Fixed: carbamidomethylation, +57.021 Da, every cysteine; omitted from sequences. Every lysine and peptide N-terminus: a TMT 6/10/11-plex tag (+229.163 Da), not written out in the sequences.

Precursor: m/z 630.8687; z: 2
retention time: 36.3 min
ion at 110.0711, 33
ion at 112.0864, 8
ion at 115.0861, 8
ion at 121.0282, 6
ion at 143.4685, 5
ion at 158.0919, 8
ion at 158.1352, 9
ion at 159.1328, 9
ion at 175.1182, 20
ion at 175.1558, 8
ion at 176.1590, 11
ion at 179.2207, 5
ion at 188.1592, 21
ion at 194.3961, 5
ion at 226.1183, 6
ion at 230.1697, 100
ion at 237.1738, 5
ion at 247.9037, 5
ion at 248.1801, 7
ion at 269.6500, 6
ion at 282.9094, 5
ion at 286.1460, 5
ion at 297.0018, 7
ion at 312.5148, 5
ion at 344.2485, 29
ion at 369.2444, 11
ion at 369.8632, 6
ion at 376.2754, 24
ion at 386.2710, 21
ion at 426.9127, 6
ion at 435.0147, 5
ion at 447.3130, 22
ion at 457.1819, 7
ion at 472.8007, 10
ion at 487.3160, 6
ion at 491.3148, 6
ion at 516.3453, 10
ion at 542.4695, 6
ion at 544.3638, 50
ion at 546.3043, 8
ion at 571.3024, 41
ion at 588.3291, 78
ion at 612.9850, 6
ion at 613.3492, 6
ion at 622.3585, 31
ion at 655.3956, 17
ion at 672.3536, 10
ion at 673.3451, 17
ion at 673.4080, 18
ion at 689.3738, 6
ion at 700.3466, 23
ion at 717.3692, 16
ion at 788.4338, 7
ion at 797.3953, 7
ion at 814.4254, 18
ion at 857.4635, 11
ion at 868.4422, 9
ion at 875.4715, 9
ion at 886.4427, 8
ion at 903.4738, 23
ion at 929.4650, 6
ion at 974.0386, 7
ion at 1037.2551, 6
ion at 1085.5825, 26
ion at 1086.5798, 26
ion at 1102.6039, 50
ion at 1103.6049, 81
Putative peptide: RSDEPAK (prob. 0.99)
Modifications: only the fixed ones
Molecular formula: C48[13C]8H95N13[15N]2O17
Error: -0.9 ppm
Explained intensity: 47%
Backbone bonds with an ion: 6 of 6
Organism: Homo sapiens
Order not shown by the fragments: none
Marked peaks:
230.1697 tag ion
588.3291 b3
544.3638 y3
571.3024 b3-17
622.3585 prec-17^2
376.2754 y1
700.3466 b4-17
447.3130 y2
386.2710 b1
814.4254 b5
673.4080 y4
655.3956 y4-18
717.3692 b4
857.4635 y6-18
868.4422 b6-17
875.4715 y6
112.0864 immonium R-17
788.4338 y5
797.3953 b5-17
689.3738 a4

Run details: Material from Homo sapiens was analysed. Experimental condition: strain: KKU-100; material: biliary tract cancer cells; extract: whole proteome. Protease for the digest: trypsin. Recorded on Q Exactive.